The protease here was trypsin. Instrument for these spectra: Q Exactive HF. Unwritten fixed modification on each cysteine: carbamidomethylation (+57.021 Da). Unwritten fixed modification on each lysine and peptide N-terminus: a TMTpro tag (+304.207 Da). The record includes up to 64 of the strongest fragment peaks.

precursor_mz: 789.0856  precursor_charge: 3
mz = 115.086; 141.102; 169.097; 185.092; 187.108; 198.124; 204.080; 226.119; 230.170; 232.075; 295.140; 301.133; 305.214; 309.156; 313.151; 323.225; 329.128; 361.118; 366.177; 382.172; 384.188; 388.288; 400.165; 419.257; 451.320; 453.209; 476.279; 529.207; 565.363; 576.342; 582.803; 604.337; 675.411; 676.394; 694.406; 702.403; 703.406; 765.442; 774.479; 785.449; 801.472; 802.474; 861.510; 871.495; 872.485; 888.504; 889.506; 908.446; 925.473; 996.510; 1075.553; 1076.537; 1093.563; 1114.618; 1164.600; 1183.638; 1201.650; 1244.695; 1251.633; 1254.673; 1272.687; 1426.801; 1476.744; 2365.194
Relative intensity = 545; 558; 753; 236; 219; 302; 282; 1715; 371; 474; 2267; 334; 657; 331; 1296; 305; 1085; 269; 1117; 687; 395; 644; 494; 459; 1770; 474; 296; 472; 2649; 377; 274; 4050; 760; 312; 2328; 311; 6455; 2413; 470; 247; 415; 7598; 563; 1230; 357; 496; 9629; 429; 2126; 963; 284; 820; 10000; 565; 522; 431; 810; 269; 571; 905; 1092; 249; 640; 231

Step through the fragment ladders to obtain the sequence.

The neutral mass is 2364.235 Da for the 3+ precursor at m/z 789.0856.

The y ions, taken from the C-terminus, build up from water plus a proton (19.018):
y1 451.320: +432.302 = K(+304.21)
y2 565.363: +114.043 = N
y3 694.406: +129.043 = E
y4 765.442: +71.036 = A
y5 925.473: +160.031 = C(+57.02)
y6 996.510: +71.037 = A
y7 1093.563: +97.053 = P
y8 1164.600: +71.037 = A
y9 1251.633: +87.033 = S
y11 1476.744: +225.111 = tentatively P + Q, order unknown
From the last y ion to the whole peptide (MH+): 888.50 = unidentified residues

The b series goes from the N-terminus, and its starting value is a proton (1.007):
b1 419.257: +418.250 = N with the terminal +304.21
b2 476.279: +57.022 = G
b3 604.337: +128.058 = Q
b4 703.406: +99.069 = V
b5 802.474: +99.068 = V
b6 889.506: +87.032 = S
b8 1114.618: +225.112 = tentatively P + Q, order unknown
b9 1201.650: +87.032 = S
b10 1272.687: +71.037 = A

The steps fix NGQVVS[gap 225.112]SAPACAENK, where a mass stands for residues that they leave open.

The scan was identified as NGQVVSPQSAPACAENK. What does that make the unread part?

225.112: PQ, 225.111 by calculation
Total: 2364.235 Da calculated, 2364.235 Da from the precursor.

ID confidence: 99%
Identified fragments: y7 at 1093.563, b6 at 889.506, b5 at 802.474, b4 at 703.406, b3 at 604.337, y2 at 565.363, y4 at 765.442, y3 at 694.406, internal SPQ-18 at 295.140, y5 at 925.473, y1 at 451.320, internal PQ at 226.119, internal SPQ at 313.151, b6-18 at 871.495, b10 at 1272.687, internal PAC at 329.128, y6 at 996.510, b10-18 at 1254.673, y7-17 at 1076.537, b9 at 1201.650, a4 at 675.411, internal AP at 169.097, cleaved tag at 305.214, y11 at 1476.744, y9 at 1251.633, b8 at 1114.618, a6 at 861.510, internal AP-28 at 141.102, y8 at 1164.600, internal APAC at 400.165, internal AC at 232.075, internal PACAE at 529.207, a5 at 774.479, b1 at 419.257, b9-18 at 1183.638, y5-17 at 908.446, internal PQSA at 384.188, a3 at 576.342, b6-17 at 872.485, y3-18 at 676.394, internal PQ-28 at 198.124, b2 at 476.279, y7-18 at 1075.553, internal AC-28 at 204.080, y8^2 at 582.803, internal CAE at 361.118, a10 at 1244.695, b5-17 at 785.449, internal SP at 185.092, internal VS at 187.108